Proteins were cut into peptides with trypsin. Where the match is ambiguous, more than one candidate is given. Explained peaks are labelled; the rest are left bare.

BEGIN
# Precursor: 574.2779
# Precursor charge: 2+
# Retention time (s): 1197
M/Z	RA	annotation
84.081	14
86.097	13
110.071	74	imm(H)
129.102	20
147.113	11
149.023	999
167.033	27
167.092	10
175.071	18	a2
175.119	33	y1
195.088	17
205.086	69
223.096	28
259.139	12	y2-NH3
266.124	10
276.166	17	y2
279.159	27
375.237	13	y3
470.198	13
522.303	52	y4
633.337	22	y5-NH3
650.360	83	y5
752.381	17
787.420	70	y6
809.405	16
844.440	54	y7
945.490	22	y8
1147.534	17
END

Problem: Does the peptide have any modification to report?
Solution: No, nothing to report.

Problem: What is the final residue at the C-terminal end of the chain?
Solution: Arginine, i.e. R.

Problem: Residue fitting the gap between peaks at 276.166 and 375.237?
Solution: Here the gap is 99.071, a match for valine (V) with its residue mass of 99.068.

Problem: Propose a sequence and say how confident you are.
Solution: DSTGHQFVTR (near certain, 99%)

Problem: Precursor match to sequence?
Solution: Error -0.5 ppm vs. calculated m/z 574.2782.

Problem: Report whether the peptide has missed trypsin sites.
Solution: Missed sites: 0.

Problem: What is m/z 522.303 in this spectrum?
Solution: The peak at m/z 522.303 belongs to y4, i.e. the last 4 residues (FVTR), charge 1+.